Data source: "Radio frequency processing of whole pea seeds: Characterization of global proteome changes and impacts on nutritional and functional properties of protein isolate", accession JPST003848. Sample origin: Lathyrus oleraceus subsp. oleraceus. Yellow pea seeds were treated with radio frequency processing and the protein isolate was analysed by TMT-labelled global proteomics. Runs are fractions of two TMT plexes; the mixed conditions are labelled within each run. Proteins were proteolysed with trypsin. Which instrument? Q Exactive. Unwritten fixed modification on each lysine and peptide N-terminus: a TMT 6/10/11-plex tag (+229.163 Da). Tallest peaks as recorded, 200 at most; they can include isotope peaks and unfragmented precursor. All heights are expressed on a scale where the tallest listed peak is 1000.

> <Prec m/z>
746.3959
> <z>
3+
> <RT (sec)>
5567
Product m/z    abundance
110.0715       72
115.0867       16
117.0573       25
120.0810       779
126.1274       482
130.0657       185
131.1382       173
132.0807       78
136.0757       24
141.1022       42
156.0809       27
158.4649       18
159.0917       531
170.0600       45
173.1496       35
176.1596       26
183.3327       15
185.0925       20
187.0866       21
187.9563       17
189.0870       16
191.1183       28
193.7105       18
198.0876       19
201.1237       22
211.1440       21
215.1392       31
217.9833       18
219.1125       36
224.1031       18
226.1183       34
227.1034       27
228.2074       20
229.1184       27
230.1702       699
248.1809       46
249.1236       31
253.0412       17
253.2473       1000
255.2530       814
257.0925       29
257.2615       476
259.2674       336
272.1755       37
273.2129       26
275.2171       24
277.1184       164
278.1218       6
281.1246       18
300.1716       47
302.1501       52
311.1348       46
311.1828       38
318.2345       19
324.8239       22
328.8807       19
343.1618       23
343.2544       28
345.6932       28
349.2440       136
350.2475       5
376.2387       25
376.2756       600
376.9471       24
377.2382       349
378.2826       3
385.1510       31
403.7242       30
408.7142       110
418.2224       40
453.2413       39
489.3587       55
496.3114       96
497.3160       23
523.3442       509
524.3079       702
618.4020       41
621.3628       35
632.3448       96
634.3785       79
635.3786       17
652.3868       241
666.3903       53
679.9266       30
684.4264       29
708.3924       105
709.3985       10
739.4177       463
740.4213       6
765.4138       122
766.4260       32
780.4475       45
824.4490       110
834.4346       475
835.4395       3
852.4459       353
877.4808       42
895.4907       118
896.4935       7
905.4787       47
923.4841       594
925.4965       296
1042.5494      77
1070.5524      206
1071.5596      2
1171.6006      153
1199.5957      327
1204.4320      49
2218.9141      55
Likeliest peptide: FFPSGSAFEIWSEFK
Estimated confidence: 99%
Monoisotopic mass: 2236.1610 Da | Matched intensity: 66% | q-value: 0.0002 | Protein match: Proteasome activator subunit 4 (KIW84_054632, A0A9D4WVV0) | Location: 153-167 | Precursor neutral mass: 2236.166 Da | Order taken from the database: none
Identified fragments: y_1+ = 376.2756 | y_2+ = 523.3442 | y_3+ = 652.3868 | y_4+ = 739.4177 | y_5+ = 925.4965 | b_1+ = 377.2382 | b_2+ = 524.3079 | b_3+ = 621.3628 | b_4+ = 708.3924 | b_5+ = 765.4138 | b_6+ = 852.4459 | b_7+ = 923.4841 | b_8+ = 1070.5524 | b_9+ = 1199.5957 | y_3-H2O+ = 634.3785 | b_6-H2O+ = 834.4346 | b_7-H2O+ = 905.4787 | a_1+ = 349.2440 | a_2+ = 496.3114 | a_6+ = 824.4490 | a_7+ = 895.4907 | a_8+ = 1042.5494 | a_9+ = 1171.6006 | PS internal = 185.0925 | AF-CO internal = 191.1183 | AF internal = 219.1125 | FE-CO internal = 249.1236 | IW-CO internal = 272.1755 | FE internal = 277.1184 | IW internal = 300.1716 | imm F = 120.0810 | imm W = 159.0917 | cleaved tag = 230.1702 | reporter ion = 126.1274 | reporter ion = 131.1382 | FE internal 13C = 278.1218 | a_1+ 13C = 350.2475 | a_2+ 13C = 497.3160 | y_3-H2O+ 13C = 635.3786 | b_4+ 13C = 709.3985 | y_4+ 13C = 740.4213 | b_6-H2O+ 13C = 835.4395 | a_7+ 13C = 896.4935 | b_8+ 13C = 1071.5596